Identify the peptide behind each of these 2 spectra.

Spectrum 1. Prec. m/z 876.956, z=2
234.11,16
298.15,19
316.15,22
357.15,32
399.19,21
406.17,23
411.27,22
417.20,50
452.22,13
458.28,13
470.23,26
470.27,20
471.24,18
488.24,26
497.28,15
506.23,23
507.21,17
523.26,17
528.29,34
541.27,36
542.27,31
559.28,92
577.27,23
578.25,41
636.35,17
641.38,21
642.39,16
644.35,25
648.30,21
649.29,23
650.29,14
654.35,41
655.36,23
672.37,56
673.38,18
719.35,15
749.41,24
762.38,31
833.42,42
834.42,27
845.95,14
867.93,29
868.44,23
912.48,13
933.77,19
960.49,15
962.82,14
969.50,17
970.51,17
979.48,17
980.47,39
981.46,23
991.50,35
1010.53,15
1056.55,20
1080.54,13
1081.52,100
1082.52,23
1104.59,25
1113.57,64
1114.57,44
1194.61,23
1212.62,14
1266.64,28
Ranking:
- TTLTAAITM[+15.9949]ALAATGN[+0.9840]SK	95%
Cleavages seen: 13 of 17
Assigned peaks:
| m/z | ion |
|---|---|
| 1081.52 | y11 |
| 559.28 | b6 |
| 672.37 | b7 |
| 417.20 | b4 |
| 833.42 | y9 |
| 654.35 | b7-18 |
| 578.25 | y6 |
| 980.47 | y10 |
| 541.27 | b6-18 or y11(2+) |
| 991.50 | b10 |
| 762.38 | y8 |
| 867.93 | parent-18(2+) |
| 834.42 | y9 isotope |
| 488.24 | b5 |
| 470.23 | b5-18 |
| 644.35 | a7 |
| 1104.59 | b11 |
| 649.29 | y7 |
| 655.36 | b7-18 isotope |
| 981.46 | y10 isotope |
| 1082.52 | y11 isotope |
| 1194.61 | y12 |
| 406.17 | y4 |
| 316.15 | b3 |
| 399.19 | b4-18 |
| 298.15 | b3-18 |
| 673.38 | b7 isotope |
| 507.21 | y5 |
| 234.11 | y2 |
| 719.35 | y15(2+) |

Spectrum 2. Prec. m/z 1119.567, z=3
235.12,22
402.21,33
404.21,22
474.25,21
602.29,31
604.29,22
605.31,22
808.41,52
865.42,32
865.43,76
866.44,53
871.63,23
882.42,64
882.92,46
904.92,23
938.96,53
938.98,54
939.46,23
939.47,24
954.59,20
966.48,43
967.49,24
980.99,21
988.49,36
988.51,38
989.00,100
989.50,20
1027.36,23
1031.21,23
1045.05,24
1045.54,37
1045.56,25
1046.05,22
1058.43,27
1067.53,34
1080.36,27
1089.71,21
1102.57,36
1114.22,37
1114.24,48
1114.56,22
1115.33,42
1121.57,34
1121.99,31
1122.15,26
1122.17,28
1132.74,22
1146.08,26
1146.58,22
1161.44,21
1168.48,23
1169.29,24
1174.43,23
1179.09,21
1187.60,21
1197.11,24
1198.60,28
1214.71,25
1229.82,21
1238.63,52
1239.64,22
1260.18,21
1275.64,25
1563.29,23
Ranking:
- FIK[+114.0429]NMITGTSQADAAVLVIDSTTGGFEAGISK	90%
Cleavages seen: 12 of 31
Assigned peaks:
| m/z | ion |
|---|---|
| 865.43 | y9 |
| 882.42 | b16(2+) |
| 938.98 | b17(2+) |
| 866.44 | y9 isotope |
| 808.41 | y8 |
| 882.92 | y18(2+) |
| 966.48 | y10 |
| 988.51 | b18(2+) |
| 1102.57 | b20(2+) or b9-18 |
| 1067.53 | y11 |
| 1198.60 | y25(2+) |
| 1146.08 | b21(2+) |
| 1275.64 | b24(2+) |
| 967.49 | y10 isotope |
| 1045.05 | b19(2+) |
| 604.29 | y6 |
| 404.21 | y4 |
| 1187.60 | b22-17(2+) or b22-18(2+) |

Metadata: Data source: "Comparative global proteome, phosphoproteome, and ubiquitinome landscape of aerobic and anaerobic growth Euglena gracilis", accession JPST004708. Origin (species): Euglena gracilis. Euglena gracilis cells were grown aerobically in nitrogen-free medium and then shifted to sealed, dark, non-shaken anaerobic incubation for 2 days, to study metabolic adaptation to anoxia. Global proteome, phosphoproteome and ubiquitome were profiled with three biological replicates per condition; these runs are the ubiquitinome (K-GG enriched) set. Recorded for this sample: strain: NIES-48; material: cells; treatment: anaerobic (sealed, dark, no shaking, 2 days); medium: nitrogen-free modified Cramer-Myers medium pH 3.5; extract: K-epsilon-GG ubiquitin remnant peptide enrichment; method: timsTOF HT, 60 min gradient, DDA. Enzyme used for proteolysis: trypsin. Fragment tolerance: 0.5 m/z.